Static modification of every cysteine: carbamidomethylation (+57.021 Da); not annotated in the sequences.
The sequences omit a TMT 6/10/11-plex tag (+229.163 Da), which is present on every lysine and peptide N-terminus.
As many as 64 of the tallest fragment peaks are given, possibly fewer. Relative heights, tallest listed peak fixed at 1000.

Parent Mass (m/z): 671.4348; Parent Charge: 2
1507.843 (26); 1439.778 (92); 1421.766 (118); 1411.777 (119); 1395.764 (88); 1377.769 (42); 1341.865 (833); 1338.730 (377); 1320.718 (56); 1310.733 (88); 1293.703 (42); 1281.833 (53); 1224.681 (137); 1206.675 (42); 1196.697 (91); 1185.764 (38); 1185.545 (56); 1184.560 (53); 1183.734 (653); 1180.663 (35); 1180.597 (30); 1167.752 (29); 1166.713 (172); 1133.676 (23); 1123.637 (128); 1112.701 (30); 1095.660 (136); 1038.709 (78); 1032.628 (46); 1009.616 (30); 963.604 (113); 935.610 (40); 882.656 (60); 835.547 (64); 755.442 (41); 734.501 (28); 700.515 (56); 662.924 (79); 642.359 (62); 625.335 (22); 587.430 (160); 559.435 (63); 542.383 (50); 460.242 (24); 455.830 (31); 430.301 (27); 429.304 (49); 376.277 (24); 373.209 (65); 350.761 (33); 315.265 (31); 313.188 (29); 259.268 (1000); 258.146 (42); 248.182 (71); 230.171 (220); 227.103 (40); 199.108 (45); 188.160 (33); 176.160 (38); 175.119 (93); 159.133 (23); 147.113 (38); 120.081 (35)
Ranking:
1. KLPLQER: 90%
Modified residues: only the fixed ones; Molecular formula: C55[13C]8H110N14[15N]2O15; Precursor mass error: +0.4 ppm; Matched intensity: 27%; Bonds covered: 5 of 6; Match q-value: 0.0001; Species: Bacillus subtilis; Measured neutral mass: 1340.855 Da
Annotated peaks: 175.12 is y1; 230.17 is whole tag; 455.83 is b4(2+); 559.44 is a1; 587.43 is b1; 625.34 is y5-NH3; 642.36 is y5; 662.92 is prec-NH3(2+); 700.52 is b2; 755.44 is y6; 1038.71 is b5; 1167.75 is b6; 1341.87 is prec

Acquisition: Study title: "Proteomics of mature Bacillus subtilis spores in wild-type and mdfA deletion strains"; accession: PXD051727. Sample from Bacillus subtilis PY79. Sample details: strain: PY79; material: mature spores; extract: high pH reversed-phase peptide fraction; fraction: 6. Enzymatic digestion was performed using trypsin. Measurements were performed with Orbitrap Fusion as the instrument.